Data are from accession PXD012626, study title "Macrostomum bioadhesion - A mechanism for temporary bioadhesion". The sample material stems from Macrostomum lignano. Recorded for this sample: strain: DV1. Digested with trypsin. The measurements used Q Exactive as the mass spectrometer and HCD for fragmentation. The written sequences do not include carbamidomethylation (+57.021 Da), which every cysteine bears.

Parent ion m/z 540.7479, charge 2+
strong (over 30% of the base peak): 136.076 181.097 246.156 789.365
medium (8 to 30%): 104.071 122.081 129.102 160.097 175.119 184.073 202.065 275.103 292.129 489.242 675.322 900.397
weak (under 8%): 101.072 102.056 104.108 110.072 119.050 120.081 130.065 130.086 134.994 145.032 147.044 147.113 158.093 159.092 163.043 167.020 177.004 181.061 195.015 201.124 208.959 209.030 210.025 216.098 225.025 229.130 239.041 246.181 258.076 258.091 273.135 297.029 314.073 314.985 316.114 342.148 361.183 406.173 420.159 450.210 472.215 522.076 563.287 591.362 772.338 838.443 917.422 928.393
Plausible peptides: {"YQNWQDAR": "99%"}
Chemical formula: C47H65N15O15
Theoretical neutral mass: 1079.4785 Da
Mass error: +2.6 ppm
Share of listed intensity explained: 52%
Bond coverage: 7 of 7
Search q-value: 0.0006
Observed mass: 1079.481 Da
Residues the ladder does not order: none
Peaks accounted for: y1+ = 175.119, y2+ = 246.156, y3+ = 361.183, y4+ = 489.242, y5+ = 675.322, y6+ = 789.365, y7+ = 917.422, b2+ = 292.129, b3+ = 406.173, y1-NH3+ = 158.093, y2-NH3+ = 229.130, y4-NH3+ = 472.215, y6-NH3+ = 772.338, y7-NH3+ = 900.397, y7-H2O++ = 450.210, b2-NH3+ = 275.103, imm Q = 101.072, imm Y = 136.076, imm W = 159.092